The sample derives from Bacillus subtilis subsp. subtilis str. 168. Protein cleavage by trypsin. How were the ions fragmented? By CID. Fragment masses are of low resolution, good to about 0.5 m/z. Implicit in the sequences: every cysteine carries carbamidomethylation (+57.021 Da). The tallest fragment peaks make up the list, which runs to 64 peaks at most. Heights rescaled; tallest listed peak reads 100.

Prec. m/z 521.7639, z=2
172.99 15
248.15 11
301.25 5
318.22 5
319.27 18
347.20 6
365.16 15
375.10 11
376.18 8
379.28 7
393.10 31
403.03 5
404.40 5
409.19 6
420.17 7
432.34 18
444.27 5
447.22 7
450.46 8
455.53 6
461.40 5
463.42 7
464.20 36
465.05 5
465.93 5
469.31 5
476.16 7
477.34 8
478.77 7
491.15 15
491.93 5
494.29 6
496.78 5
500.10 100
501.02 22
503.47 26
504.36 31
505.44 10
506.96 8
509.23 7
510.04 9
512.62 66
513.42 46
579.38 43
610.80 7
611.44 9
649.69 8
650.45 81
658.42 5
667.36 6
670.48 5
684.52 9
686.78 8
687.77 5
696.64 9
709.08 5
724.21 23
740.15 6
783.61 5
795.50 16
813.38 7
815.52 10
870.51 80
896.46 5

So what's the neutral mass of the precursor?
M = (m/z − 1.00728) × 2 = 1041.513 Da.

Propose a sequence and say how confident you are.
[Carbamyl]-EGYAFIATK
Confidence: 0.90

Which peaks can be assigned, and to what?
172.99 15 b1+
248.15 11 y2+
301.25 5 y3-H2O+
318.22 5 ?
319.27 18 y3+
347.20 6 ?
365.16 15 a3+
375.10 11 b3-H2O+
376.18 8 ?
379.28 7 ?
393.10 31 b3+
403.03 5 ?
404.40 5 ?
409.19 6 ?
420.17 7 ?
432.34 18 y4+
444.27 5 ?
447.22 7 ?
450.46 8 ?
455.53 6 ?
461.40 5 ?
463.42 7 ?
464.20 36 b4+
465.05 5 b4+ isotope
465.93 5 ?
469.31 5 ?
476.16 7 ?
477.34 8 ?
478.77 7 ?
491.15 15 ?
491.93 5 ?
494.29 6 ?
496.78 5 ?
500.10 100 ?
501.02 22 ?
503.47 26 ?
504.36 31 ?
505.44 10 ?
506.96 8 ?
509.23 7 ?
510.04 9 ?
512.62 66 p-H2O++
513.42 46 ?
579.38 43 y5+
610.80 7 ?
611.44 9 ?
649.69 8 ?
650.45 81 y6+
658.42 5 ?
667.36 6 ?
670.48 5 ?
684.52 9 ?
686.78 8 ?
687.77 5 ?
696.64 9 ?
709.08 5 ?
724.21 23 ?
740.15 6 ?
783.61 5 ?
795.50 16 y7-H2O+ or b7+
813.38 7 ?
815.52 10 ?
870.51 80 y8+
896.46 5 b8+